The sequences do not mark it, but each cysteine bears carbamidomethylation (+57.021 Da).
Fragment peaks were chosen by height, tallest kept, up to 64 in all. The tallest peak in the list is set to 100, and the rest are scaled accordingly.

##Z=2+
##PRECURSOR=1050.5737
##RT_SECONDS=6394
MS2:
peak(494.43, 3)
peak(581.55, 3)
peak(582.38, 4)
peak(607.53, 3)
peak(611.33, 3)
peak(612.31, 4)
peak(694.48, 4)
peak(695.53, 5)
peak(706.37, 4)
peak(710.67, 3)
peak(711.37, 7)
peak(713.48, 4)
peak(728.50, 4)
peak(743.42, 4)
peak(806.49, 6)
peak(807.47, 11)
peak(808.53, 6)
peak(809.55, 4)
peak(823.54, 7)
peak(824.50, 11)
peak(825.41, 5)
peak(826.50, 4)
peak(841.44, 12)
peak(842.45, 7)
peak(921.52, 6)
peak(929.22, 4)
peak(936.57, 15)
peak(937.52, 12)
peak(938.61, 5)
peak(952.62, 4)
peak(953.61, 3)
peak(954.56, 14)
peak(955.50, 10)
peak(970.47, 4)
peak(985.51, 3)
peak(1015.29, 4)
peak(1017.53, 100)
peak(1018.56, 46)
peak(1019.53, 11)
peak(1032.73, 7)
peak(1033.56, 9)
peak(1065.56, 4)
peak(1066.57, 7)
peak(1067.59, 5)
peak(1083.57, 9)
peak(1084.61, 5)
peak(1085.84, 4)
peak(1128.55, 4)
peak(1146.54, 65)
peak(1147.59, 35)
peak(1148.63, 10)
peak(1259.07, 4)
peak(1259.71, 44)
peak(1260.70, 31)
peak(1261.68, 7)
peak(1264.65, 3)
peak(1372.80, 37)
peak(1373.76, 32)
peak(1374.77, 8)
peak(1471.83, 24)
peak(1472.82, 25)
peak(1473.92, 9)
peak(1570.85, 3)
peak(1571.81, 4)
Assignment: IQSNSVVILEPLTTCNIAK (confidence 90%)
PTMs: only the fixed ones | Monoisotopic mass: 2099.1296 Da | Error: +1.5 ppm | Share of listed intensity explained: 79% | Bond coverage: 8 of 18 | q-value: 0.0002 | Neutral mass: 2099.133 Da
Assignments:
* 706.37 = y6
* 807.47 = y7
* 1017.53 = y9
* 1146.54 = y10
* 1259.71 = y11
* 1372.80 = y12
* 1471.83 = y13
* 1570.85 = y14
* 728.50 = b7
* 841.44 = b8
* 954.56 = b9
* 1083.57 = b10
* 1128.55 = y10-H2O
* 611.33 = b6-H2O
* 612.31 = b6-NH3
* 711.37 = b7-NH3
* 823.54 = b8-H2O
* 824.50 = b8-NH3
* 936.57 = b9-H2O
* 1065.56 = b10-H2O
* 1066.57 = b10-NH3
* 808.53 = y7 iso1
* 825.41 = b8-NH3 iso1
* 842.45 = b8 iso1
* 955.50 = b9 iso1
* 1018.56 = y9 iso1
* 1067.59 = b10-NH3 iso1
* 1084.61 = b10 iso1
* 1147.59 = y10 iso1
* 1260.70 = y11 iso1
* 1373.76 = y12 iso1
* 1472.82 = y13 iso1
* 1571.81 = y14 iso1

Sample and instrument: Origin (species): Magallana gigas. Protease used: trypsin. How were the ions fragmented? By CID. Fragment tolerance: 0.5 m/z.